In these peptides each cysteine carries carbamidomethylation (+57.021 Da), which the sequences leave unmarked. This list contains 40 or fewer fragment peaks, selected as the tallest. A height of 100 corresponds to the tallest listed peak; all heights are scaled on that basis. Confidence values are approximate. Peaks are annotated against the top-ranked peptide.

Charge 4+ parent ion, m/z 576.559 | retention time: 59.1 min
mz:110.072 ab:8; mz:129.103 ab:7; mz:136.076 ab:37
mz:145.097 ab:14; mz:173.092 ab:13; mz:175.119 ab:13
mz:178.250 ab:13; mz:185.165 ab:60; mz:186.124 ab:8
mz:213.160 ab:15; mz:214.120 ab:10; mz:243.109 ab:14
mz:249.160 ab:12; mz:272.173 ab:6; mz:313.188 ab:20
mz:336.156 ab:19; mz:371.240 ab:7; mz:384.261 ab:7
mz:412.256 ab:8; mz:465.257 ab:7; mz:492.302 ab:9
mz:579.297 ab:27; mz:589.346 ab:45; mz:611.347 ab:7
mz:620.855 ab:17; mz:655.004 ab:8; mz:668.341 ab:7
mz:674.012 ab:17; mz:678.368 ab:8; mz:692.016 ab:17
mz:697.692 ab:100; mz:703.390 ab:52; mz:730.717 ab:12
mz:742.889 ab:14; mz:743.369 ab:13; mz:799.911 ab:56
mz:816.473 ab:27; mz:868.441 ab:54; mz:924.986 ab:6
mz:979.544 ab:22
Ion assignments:
ion	m/z
y1	175.12
y2	272.17
y6++	371.24
y8++	492.30
y10++	620.86
y11++	678.37
y12++	742.89
y13++	799.91
y14++	868.44
y14+++	579.30
y15++	924.99
y16+++	655.00
y17+++	674.01
y18+++	697.69
y19+++	730.72
b2	213.16
a2	185.17
int(AGN)	243.11
immonium H	110.07
Potential peptides:
- LVAGNLHNEDQELELSLRPR | 0.99
Modified residues: none | Theoretical neutral mass: 2302.2030 Da

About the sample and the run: Organism of origin: Moorella thermoacetica ATCC 39073. Digest: trypsin. The measurements used Orbitrap Fusion Lumos as the mass spectrometer and HCD for fragmentation.